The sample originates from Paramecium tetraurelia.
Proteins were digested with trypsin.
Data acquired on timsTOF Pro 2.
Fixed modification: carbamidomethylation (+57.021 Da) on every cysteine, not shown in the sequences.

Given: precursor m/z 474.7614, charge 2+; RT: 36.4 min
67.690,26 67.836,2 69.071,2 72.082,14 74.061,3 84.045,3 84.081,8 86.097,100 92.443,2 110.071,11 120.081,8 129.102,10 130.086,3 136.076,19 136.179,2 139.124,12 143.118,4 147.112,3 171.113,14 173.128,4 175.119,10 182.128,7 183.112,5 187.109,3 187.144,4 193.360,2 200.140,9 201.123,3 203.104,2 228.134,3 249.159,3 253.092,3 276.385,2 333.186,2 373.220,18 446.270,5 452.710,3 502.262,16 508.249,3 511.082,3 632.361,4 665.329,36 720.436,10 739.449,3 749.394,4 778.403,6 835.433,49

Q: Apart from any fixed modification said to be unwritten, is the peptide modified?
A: No modifications to list.

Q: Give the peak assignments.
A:
| m/z | ion |
|---|---|
| 74.06 | imm(T) |
| 84.05 | imm(E-H2O) |
| 86.10 | imm(L/I) |
| 136.08 | imm(Y) |
| 143.12 | a2+ |
| 171.11 | b2+ |
| 175.12 | y1+ |
| 373.22 | y3+ |
| 502.26 | y4+ |
| 665.33 | y5+ |
| 778.40 | y6+ |
| 835.43 | y7+ |

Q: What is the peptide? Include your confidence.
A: IGLYEPTR, 0.99

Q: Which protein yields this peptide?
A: Mitochondrial carrier protein (GSPATT00030193001, A0BLZ2), residues 92 to 99; the same sequence is also encoded elsewhere (other genes: 1).

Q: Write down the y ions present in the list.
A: y1, y3, y4, y5, y6 and y7.

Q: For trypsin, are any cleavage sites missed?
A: No, none.

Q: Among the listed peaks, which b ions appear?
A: b2.